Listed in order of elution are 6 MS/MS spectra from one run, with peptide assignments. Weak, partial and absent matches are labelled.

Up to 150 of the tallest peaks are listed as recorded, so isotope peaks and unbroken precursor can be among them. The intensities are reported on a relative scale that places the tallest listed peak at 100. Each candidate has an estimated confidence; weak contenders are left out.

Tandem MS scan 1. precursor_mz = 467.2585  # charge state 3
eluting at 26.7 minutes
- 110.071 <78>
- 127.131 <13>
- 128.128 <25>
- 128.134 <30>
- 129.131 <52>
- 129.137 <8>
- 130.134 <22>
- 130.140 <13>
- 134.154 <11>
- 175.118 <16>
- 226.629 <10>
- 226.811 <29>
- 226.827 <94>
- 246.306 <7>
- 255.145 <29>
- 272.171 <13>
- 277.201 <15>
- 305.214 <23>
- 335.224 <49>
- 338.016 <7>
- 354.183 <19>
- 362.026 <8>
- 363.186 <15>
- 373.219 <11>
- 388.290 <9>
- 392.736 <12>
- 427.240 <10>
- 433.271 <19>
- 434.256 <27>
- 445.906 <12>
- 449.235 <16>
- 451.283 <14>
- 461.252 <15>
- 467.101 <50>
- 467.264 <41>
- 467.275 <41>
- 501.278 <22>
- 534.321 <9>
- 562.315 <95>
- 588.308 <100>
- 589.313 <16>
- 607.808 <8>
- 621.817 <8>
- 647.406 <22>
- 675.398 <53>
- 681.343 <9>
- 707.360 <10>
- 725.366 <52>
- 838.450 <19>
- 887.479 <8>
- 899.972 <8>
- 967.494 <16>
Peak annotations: 175.12 (y1) | 272.17 (y2) | 373.22 (y3) | 501.28 (y4) | 588.31 (y5) | 725.37 (y6) | 363.19 (y6(2+)) | 838.45 (y7) | 967.49 (y8) | 433.27 (b1) | 562.32 (b2) | 675.40 (b3) | 255.15 (y2-17) | 707.36 (y6-18) | 354.18 (y6-18(2+)) | 534.32 (a2) | 647.41 (a3) | 461.25 (p-18(3+)) | 110.07 (immonium H) | 305.21 (cleaved tag) | 127.13 (reporter) | 128.13 (reporter) | 128.13 (reporter) | 129.13 (reporter) | 129.14 (reporter) | 130.13 (reporter) | 130.14 (reporter) | 134.15 (reporter) | 589.31 (y5 M+1)
Candidate sequences: {"[+304.2071]-QQ[+0.9840]LHSQTPR": "fairly confident", "[+304.2071]-Q[+0.9840]QLHSQTPR": "doubtful"}
PTMs: a TMTpro tag on the N-terminus and deamidation on Q2; Elemental formula: C53[13C]7H99N17[15N]2O19; Cleavages seen: 8 of 8; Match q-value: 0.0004; Order not shown by the fragments: none

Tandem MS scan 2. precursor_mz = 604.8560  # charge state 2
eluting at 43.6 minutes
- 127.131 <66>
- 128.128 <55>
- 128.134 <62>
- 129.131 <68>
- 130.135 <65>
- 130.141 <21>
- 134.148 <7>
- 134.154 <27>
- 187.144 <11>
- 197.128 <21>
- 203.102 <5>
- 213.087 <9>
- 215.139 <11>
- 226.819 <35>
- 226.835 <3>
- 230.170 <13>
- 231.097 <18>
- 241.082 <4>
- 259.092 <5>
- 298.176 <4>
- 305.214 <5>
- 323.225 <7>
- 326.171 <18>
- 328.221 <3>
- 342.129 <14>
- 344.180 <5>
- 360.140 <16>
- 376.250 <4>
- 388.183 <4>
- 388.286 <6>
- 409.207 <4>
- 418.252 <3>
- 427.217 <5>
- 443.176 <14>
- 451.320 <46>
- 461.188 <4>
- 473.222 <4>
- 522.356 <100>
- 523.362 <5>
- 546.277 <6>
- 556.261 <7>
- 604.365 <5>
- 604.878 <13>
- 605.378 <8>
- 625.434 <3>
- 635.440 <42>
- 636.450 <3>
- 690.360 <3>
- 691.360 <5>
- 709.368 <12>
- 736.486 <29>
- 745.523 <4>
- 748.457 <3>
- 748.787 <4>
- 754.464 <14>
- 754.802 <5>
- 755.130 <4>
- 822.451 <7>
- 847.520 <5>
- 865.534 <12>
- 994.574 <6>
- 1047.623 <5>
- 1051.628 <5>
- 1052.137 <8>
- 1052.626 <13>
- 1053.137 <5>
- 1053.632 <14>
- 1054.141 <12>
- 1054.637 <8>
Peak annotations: 451.32 (y1) | 522.36 (y2) | 635.44 (y3) | 736.49 (y4) | 865.53 (y5) | 994.57 (y6) | 215.14 (b2) | 344.18 (b3) | 473.22 (b4) | 847.52 (y5-18) | 197.13 (b2-18) | 326.17 (b3-18) | 556.26 (b5-18) | 187.14 (a2) | 203.10 (int. TE-28) | 213.09 (int. TE-18) | 231.10 (int. TE) | 241.08 (int. EE-18) | 259.09 (int. EE) | 342.13 (int. TEE-18) | 360.14 (int. TEE) | 461.19 (int. TEET) | 305.21 (cleaved tag) | 127.13 (reporter) | 128.13 (reporter) | 128.13 (reporter) | 129.13 (reporter) | 130.14 (reporter) | 130.14 (reporter) | 134.15 (reporter) | 134.15 (reporter) | 523.36 (y2 M+1)
Candidate sequences: {"ITEETLAK[+304.2071]": "confident"}
PTMs: a TMTpro tag on K8; Elemental formula: C47[13C]7H94N10[15N]2O18; Cleavages seen: 6 of 7; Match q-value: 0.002; Order not shown by the fragments: I1-T2

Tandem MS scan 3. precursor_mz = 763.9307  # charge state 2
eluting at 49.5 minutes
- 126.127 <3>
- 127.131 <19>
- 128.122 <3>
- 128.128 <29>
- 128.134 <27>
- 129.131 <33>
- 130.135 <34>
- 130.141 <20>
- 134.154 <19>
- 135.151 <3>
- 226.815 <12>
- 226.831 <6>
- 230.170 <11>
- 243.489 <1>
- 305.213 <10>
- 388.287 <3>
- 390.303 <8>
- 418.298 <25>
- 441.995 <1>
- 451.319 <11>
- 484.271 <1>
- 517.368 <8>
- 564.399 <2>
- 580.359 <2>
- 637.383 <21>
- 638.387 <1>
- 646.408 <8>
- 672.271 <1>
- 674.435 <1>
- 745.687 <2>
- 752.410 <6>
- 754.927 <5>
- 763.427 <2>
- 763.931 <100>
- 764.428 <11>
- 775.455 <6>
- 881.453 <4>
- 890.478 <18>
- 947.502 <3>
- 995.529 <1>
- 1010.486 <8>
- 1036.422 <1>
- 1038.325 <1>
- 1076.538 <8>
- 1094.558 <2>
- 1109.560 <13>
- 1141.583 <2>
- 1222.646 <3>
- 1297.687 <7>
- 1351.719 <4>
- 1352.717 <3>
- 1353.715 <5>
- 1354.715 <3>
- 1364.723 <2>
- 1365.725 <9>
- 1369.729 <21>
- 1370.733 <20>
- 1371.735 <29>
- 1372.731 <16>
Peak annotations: 451.32 (y1) | 580.36 (y2) | 637.38 (y3) | 752.41 (y4) | 881.45 (y5) | 1010.49 (y6) | 1109.56 (y7) | 418.30 (b1) | 517.37 (b2) | 646.41 (b3) | 775.46 (b4) | 890.48 (b5) | 947.50 (b6) | 1076.54 (b7) | 390.30 (a1) | 754.93 (p-18(2+)) | 763.93 (p(2+)) | 305.21 (cleaved tag) | 126.13 (reporter) | 127.13 (reporter) | 128.12 (reporter) | 128.13 (reporter) | 128.13 (reporter) | 129.13 (reporter) | 130.14 (reporter) | 130.14 (reporter) | 134.15 (reporter) | 135.15 (reporter) | 638.39 (y3 M+1) | 764.43 (p(2+) M+1)
Candidate sequences: {"[+304.2071]-IVEEN[+0.9840]GEK[+304.2071]": "confident"}
PTMs: a TMTpro tag on the N-terminus, deamidation on N5 and a TMTpro tag on K8; Elemental formula: C54[13C]14H113N11[15N]4O23; Cleavages seen: 7 of 7; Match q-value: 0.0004; Order not shown by the fragments: none

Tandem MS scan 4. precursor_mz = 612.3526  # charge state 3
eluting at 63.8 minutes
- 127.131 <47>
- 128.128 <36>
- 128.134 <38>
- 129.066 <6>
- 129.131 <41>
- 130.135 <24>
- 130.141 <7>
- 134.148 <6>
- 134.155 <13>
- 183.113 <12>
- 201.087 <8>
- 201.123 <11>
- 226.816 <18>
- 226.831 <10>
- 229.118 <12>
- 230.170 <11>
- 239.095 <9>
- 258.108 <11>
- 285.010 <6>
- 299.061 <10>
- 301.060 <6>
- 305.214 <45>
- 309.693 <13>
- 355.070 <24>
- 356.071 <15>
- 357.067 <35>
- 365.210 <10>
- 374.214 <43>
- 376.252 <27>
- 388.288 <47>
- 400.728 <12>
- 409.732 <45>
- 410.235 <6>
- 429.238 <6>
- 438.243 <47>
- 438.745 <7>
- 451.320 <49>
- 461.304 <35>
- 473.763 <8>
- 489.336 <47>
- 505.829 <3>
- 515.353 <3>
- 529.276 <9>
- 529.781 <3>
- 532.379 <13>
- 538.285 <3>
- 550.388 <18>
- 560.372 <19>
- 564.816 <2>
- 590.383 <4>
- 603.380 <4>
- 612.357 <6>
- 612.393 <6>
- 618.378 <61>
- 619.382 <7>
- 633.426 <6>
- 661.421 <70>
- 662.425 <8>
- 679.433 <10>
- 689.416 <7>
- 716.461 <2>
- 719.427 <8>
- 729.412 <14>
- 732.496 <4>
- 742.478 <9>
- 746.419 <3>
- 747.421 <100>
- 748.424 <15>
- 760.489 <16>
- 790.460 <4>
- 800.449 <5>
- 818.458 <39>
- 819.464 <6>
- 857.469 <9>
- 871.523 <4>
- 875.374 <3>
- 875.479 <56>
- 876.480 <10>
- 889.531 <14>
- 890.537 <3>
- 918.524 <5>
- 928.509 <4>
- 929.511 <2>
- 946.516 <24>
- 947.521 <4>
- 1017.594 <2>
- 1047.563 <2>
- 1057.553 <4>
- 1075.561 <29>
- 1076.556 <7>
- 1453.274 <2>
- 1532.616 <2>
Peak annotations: 451.32 (y1) | 550.39 (y2) | 661.42 (y3) | 760.49 (y4) | 889.53 (y5) | 1017.59 (y7) | 376.25 (b1) | 489.34 (b2) | 618.38 (b3) | 747.42 (b4) | 818.46 (b5) | 875.48 (b6) | 946.52 (b7) | 1075.56 (b8) | 532.38 (y2-18) | 742.48 (y4-18) | 871.52 (y5-18) | 729.41 (b4-18) | 800.45 (b5-18) | 857.47 (b6-18) | 928.51 (b7-18) | 1057.55 (b8-18) | 590.38 (a3) | 719.43 (a4) | 790.46 (a5) | 918.52 (a7) | 1047.56 (a8) | 129.07 (int. AG) | 201.09 (int. EA) | 201.12 (int. EV-28) | 229.12 (int. EV) | 258.11 (int. EAG) | 305.21 (cleaved tag) | 127.13 (reporter) | 128.13 (reporter) | 128.13 (reporter) | 129.13 (reporter) | 130.14 (reporter) | 130.14 (reporter) | 134.15 (reporter) | 134.16 (reporter) | 619.38 (b3 M+1) | 662.43 (y3 M+1) | 748.42 (b4 M+1) | 819.46 (b5 M+1) | 876.48 (b6 M+1) | 890.54 (y5 M+1) | 929.51 (b7-18 M+1) | 947.52 (b7 M+1) | 1076.56 (b8 M+1)
Candidate sequences: {"[+304.2071]-ALEEAGAEVE[-18.0106]VK[+304.2071]": "fairly confident"}
PTMs: a TMTpro tag on the N-terminus, dehydration on E10 and a TMTpro tag on K12; Elemental formula: C69[13C]14H137N15[15N]4O26; Cleavages seen: 11 of 11; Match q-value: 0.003; Order not shown by the fragments: none

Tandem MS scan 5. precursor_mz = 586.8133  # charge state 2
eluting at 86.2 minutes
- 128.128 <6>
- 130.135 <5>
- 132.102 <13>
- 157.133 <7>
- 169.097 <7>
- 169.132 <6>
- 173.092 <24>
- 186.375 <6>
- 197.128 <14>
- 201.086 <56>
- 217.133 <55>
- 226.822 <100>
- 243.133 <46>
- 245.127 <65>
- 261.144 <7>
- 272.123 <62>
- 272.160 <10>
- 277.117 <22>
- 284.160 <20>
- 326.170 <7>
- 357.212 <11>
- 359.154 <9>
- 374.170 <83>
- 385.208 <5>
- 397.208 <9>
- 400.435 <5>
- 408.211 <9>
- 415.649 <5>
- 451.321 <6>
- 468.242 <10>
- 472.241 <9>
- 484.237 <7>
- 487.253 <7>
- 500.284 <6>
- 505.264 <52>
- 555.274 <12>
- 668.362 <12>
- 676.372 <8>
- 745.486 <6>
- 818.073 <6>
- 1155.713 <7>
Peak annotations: 261.14 (y2) | 408.21 (y3) | 505.26 (y4) | 201.09 (b2) | 272.12 (b3) | 385.21 (b4) | 472.24 (b5) | 668.36 (b7) | 243.13 (y2-18) | 487.25 (y4-18) | 173.09 (a2) | 357.21 (a4) | 272.16 (int. AIS) | 284.16 (int. SPV) | 374.17 (int. PFE) | 128.13 (reporter) | 130.14 (reporter)
Candidate sequences: {"AEAISPVPFEI": "confident"}
PTMs: none; Elemental formula: C55H85N11O17; Cleavages seen: 7 of 10; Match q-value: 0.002; Order not shown by the fragments: A1-E2, P6-V7, E10-I11

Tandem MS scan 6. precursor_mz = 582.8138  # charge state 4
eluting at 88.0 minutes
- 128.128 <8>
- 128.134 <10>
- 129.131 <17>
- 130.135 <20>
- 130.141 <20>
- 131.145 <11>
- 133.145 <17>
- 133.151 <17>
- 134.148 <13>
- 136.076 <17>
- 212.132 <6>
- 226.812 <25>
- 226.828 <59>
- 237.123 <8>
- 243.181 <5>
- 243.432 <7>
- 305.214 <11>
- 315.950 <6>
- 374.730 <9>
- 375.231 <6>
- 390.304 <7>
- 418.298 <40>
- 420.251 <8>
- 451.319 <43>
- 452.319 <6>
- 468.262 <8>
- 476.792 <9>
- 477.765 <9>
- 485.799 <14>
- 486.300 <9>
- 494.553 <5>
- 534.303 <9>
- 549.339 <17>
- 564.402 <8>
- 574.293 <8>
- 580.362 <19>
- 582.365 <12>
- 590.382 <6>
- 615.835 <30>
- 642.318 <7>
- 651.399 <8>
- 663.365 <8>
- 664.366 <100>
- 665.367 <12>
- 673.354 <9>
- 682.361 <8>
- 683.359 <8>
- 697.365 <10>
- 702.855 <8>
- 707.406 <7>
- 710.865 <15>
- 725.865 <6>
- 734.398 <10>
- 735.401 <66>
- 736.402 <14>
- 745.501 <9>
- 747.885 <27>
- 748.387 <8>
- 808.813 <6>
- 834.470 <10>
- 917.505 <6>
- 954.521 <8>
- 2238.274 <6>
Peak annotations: nothing assigned
Candidate sequences: unassigned

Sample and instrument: Peptides were generated by digestion with trypsin. These spectra were measured on Orbitrap Fusion Lumos.